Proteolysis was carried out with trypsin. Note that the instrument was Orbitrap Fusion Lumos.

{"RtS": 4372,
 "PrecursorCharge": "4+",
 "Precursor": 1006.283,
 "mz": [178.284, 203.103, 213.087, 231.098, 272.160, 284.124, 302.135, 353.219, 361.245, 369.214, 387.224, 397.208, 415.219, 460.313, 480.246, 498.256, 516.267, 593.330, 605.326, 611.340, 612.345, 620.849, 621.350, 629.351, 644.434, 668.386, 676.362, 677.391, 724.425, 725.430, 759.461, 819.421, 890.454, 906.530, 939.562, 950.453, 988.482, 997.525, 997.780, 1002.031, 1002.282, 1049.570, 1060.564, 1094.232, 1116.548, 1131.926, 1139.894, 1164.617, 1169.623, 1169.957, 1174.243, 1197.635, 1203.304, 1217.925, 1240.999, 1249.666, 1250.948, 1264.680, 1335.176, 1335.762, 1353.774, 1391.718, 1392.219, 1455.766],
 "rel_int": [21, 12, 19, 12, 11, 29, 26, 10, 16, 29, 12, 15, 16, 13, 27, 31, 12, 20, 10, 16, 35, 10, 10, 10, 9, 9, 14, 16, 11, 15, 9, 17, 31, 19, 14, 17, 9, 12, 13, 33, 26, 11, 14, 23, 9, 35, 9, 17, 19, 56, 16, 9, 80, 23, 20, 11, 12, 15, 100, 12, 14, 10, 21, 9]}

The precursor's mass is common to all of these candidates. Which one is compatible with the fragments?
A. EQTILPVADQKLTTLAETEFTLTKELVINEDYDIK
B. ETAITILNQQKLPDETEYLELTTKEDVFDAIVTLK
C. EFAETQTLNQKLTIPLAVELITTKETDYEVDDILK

ETAITILNQQKLPDETEYLELTTKEDVFDAIVTLK (B).

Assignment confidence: confident
Fragment annotation: [(203.103, "a2"), (213.087, "b2-H2O"), (231.098, "b2"), (284.124, "b3-H2O"), (302.135, "b3"), (361.245, "y3"), (387.224, "a4"), (397.208, "b4-H2O"), (415.219, "b4"), (460.313, "y4"), (498.256, "b5-H2O"), (516.267, "b5"), (611.340, "b6-H2O"), (620.849, "b11 2+"), (621.350, "b11 2+ 13C"), (629.351, "b6"), (644.434, "y6"), (668.386, "b12-H2O 2+"), (677.391, "b12 2+"), (724.425, "b7-H2O"), (759.461, "y7"), (890.454, "y23 3+"), (906.530, "y8"), (1002.031, "precursor-NH3 4+"), (1002.282, "precursor-NH3 4+ 13C"), (1049.570, "y18 2+"), (1094.232, "y28 3+"), (1131.926, "y29 3+"), (1164.617, "y20 2+"), (1169.623, "y30 3+"), (1169.957, "y30 3+ 13C"), (1203.304, "y31 3+"), (1240.999, "y32 3+"), (1249.666, "y11"), (1264.680, "y33 3+"), (1335.176, "y23 2+"), (1335.762, "b12-H2O"), (1353.774, "b12"), (1391.718, "y24 2+"), (1392.219, "y24 2+ 13C"), (1455.766, "y25 2+")]